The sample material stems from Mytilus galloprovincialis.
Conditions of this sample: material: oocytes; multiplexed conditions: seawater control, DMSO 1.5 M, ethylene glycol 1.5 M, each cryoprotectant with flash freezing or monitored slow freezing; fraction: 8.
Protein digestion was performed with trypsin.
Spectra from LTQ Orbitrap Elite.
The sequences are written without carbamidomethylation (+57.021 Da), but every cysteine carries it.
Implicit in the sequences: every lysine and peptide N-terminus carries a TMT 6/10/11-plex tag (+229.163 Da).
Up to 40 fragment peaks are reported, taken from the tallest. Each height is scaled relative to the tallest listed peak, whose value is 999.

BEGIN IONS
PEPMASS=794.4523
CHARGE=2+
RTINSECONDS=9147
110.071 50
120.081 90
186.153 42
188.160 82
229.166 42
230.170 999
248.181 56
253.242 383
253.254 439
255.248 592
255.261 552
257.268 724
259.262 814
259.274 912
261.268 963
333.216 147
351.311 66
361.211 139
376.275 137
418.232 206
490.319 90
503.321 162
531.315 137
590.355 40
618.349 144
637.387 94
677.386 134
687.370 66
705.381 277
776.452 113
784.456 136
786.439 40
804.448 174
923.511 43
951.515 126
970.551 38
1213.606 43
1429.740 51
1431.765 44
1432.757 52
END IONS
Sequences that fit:
- MGLSSVFFNK | very strong
Mods: only the fixed ones; Monoisotopic mass: 1586.8896 Da; Matched intensity: 37%; Bond coverage: 9 of 9; Protein: Formyltetrahydrofolate dehydrogenase (MGAL_10B056809, A0A8B6EE15); Precursor neutral mass: 1586.890 Da; Residues whose order the peaks leave open: none
Interpreted peaks:
376.275: y1 +K
490.319: y2 +N
637.387: y3 +F
784.456: y4 +F
970.551: y6 +SV
361.211: b1 +M
418.232: b2 +G
531.315: b3 +L
618.349: b4 +S
705.381: b5 +S
804.448: b6 +V
951.515: b7 +F
687.370: b5-H2O
786.439: b6-H2O
333.216: a1
503.321: a3
590.355: a4
677.386: a5
776.452: a6
120.081: imm F
230.170: intact tag